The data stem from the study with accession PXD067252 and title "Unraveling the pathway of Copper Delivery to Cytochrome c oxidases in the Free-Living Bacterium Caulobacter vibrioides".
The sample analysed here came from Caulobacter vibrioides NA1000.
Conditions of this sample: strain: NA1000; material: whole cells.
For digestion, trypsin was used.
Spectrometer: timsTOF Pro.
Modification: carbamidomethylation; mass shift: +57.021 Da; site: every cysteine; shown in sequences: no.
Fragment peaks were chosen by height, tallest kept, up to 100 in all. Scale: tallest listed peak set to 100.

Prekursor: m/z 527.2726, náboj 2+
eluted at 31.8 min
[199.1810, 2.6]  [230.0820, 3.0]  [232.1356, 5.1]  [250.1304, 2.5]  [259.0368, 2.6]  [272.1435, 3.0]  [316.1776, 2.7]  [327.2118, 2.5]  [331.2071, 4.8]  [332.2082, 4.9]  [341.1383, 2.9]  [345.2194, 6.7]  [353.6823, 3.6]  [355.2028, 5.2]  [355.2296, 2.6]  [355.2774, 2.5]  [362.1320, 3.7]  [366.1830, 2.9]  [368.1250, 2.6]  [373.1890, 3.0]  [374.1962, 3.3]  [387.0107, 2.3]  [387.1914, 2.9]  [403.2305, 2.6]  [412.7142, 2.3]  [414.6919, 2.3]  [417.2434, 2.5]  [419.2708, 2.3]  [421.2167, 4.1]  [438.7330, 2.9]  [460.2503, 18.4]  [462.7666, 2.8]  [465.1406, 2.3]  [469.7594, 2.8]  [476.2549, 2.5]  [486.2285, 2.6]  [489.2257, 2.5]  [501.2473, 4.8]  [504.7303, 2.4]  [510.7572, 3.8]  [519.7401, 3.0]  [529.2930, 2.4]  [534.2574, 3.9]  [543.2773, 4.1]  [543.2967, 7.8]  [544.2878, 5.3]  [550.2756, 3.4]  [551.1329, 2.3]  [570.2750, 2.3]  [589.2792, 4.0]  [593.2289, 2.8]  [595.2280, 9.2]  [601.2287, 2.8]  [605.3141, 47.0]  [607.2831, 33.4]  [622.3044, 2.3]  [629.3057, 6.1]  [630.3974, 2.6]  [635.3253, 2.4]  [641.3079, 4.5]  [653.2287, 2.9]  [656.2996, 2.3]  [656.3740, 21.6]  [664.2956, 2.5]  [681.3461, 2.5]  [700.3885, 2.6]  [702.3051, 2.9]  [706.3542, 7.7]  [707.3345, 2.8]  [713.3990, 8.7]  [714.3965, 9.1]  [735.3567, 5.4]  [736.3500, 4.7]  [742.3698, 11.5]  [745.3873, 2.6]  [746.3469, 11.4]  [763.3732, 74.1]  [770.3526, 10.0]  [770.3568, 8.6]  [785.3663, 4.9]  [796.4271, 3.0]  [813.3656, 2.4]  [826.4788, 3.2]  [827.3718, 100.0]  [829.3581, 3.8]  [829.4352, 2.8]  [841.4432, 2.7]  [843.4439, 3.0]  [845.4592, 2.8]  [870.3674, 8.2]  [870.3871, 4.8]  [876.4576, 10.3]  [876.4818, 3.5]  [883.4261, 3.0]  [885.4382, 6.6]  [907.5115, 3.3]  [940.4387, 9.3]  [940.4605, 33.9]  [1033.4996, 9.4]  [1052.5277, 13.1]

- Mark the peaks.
  345.2194 is y3 | 460.2503 is y4 | 607.2831 is y5 | 770.3526 is y6 | 827.3718 is y7 | 940.4605 is y8 | 327.2118 is y3-H2O | 589.2792 is y5-H2O | 706.3542 is y6-CH4SO | 763.3732 is y7-CH4SO | 876.4576 is y8-CH4SO | 199.1810 is a2 | 368.1250 is internal-GYM(+15.99)

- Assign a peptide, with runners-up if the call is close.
  ILGYM(+15.99)DIGR
Probability: 99%
Could also be: -

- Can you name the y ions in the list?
  y3, y4, y5, y6, y7 and y8.